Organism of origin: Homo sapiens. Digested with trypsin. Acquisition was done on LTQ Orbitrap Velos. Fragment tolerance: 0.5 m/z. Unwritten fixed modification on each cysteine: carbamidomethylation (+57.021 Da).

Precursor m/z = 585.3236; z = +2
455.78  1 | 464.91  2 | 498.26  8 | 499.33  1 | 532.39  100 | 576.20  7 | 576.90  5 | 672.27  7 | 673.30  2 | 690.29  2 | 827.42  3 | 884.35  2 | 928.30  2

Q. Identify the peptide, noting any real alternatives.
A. LKTHSAQTGAR
Confidence in the match: 0.99

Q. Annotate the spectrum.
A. 532.39 y5, 690.29 y7, 827.42 y8, 928.30 y9, 464.91 y9^2, 498.26 b10^2, 672.27 y7-H2O, 576.20 precursor-H2O^2

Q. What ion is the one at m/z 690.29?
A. m/z 690.29 is labelled y7, which refers to the last 7 residues (SAQTGAR), charge 1+.

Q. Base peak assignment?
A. What appears at m/z 532.39 is y5, namely the last 5 residues (QTGAR), charge 1+.